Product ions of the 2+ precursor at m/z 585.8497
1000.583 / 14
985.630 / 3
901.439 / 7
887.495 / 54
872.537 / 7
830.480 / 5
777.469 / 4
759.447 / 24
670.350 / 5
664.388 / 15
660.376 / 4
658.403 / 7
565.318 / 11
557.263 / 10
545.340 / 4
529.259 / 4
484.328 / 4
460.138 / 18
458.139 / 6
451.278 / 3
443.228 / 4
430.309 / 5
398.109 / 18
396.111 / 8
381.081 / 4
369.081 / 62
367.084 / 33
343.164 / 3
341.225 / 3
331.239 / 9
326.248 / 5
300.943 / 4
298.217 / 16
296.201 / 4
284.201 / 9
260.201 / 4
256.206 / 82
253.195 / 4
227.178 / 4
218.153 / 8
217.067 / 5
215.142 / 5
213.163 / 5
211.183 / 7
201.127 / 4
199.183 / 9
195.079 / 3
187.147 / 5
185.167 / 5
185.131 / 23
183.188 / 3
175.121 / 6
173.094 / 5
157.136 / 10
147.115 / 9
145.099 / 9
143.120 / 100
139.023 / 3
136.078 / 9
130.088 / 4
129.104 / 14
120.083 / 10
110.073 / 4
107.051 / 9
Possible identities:
1. [+57.0215]-LLGGIDDVIAK	fair
Matched peaks:
1000.583 / 14 y_10+
985.630 / 3 ?
901.439 / 7 ?
887.495 / 54 y_9+
872.537 / 7 ?
830.480 / 5 y_8+
777.469 / 4 ?
759.447 / 24 ?
670.350 / 5 ?
664.388 / 15 ?
660.376 / 4 ?
658.403 / 7 ?
565.318 / 11 ?
557.263 / 10 ?
545.340 / 4 y_5+
529.259 / 4 ?
484.328 / 4 ?
460.138 / 18 ?
458.139 / 6 ?
451.278 / 3 ?
443.228 / 4 ?
430.309 / 5 y_4+
398.109 / 18 ?
396.111 / 8 ?
381.081 / 4 ?
369.081 / 62 ?
367.084 / 33 ?
343.164 / 3 int(GGID)
341.225 / 3 b_3+
331.239 / 9 y_3+
326.248 / 5 ?
300.943 / 4 ?
298.217 / 16 ?
296.201 / 4 ?
284.201 / 9 b_2+
260.201 / 4 ?
256.206 / 82 a_2+
253.195 / 4 ?
227.178 / 4 ?
218.153 / 8 y_2+
217.067 / 5 ?
215.142 / 5 ?
213.163 / 5 ?
211.183 / 7 ?
201.127 / 4 y_2-NH3+
199.183 / 9 ?
195.079 / 3 ?
187.147 / 5 ?
185.167 / 5 ?
185.131 / 23 ?
183.188 / 3 ?
175.121 / 6 ?
173.094 / 5 ?
157.136 / 10 ?
147.115 / 9 y_1+
145.099 / 9 ?
143.120 / 100 a_1+
139.023 / 3 ?
136.078 / 9 ?
130.088 / 4 y_1-NH3+
129.104 / 14 y_1-H2O+
120.083 / 10 ?
110.073 / 4 ?
107.051 / 9 ?

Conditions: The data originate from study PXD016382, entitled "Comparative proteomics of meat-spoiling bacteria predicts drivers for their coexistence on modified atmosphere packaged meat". Sample details: material: bacterial cells; medium: meat simulation medium; time: exponential growth phase. Digest: trypsin. Fragment spectra were generated by HCD and measured on Q Exactive HF-X.